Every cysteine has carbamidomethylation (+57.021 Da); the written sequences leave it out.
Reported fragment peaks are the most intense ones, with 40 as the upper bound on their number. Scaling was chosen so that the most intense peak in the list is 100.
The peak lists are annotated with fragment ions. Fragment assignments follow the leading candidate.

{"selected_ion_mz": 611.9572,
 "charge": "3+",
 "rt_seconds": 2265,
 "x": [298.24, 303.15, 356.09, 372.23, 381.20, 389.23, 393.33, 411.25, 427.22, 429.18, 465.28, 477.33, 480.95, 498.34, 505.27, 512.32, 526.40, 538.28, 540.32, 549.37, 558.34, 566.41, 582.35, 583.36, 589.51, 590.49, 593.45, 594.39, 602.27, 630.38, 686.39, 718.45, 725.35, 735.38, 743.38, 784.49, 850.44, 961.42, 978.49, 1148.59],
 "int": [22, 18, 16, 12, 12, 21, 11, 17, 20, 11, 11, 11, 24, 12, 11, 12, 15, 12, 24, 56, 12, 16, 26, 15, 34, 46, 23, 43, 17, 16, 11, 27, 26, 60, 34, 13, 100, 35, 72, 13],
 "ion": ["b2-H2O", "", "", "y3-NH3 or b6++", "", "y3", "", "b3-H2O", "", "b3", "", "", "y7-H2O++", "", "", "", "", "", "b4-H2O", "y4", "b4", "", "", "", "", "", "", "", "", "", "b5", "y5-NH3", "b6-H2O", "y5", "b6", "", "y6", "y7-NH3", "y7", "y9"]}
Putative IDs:
1) EWIEQGLQDWCITR: 99%
Molecular formula: C81H120N22O25S | Calculated monoisotopic mass: 1832.8516 Da | Error: -1.0 ppm | Share of listed intensity explained: 58% | Bond coverage: 9 of 13 | Observed mass: 1832.850 Da

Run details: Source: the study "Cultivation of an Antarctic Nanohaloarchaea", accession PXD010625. The sample: run type: fraction series; organism: Candidatus Nanohaloarchaeum antarcticus with Halorubrum lacusprofundi (enrichment co-culture); material: cells (whole cell protein extract); extract: SDS-PAGE gel slice, in-gel trypsin digest; fraction: gel slice 95-175 kDa. Digestion enzyme: trypsin. MS instrument: Orbitrap Fusion Lumos. Fragments were measured at unit resolution, so match them within 0.5 m/z.